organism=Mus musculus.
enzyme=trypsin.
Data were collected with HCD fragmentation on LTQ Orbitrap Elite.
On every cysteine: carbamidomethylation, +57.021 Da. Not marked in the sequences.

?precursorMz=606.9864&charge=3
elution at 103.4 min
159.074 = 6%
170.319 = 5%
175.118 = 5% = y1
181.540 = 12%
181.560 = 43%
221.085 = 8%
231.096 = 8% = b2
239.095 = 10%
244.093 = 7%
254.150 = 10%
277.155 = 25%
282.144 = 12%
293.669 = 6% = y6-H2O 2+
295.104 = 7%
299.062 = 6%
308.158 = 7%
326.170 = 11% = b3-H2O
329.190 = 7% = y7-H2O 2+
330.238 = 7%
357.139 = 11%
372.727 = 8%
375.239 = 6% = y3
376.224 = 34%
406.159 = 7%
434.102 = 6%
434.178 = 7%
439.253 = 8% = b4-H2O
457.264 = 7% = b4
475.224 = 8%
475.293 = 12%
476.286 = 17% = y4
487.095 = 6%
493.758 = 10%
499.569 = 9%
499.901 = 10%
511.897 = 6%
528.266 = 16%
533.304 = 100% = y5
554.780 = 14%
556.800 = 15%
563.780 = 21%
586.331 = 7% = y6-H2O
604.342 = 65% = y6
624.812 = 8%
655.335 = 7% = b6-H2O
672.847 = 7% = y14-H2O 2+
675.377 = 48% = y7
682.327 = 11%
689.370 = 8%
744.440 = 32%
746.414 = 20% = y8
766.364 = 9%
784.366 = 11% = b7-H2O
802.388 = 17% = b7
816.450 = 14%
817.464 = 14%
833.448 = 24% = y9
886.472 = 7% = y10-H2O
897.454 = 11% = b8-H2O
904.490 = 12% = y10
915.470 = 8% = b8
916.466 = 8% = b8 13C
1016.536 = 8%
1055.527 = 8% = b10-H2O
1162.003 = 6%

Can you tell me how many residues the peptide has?
It has 18 residues.

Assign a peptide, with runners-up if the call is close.
ETLLDTELASAAAGTSLR, almost certain, 99%

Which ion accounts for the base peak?
The peak at m/z 533.304 belongs to y5, i.e. the last 5 residues (GTSLR), charge 1+.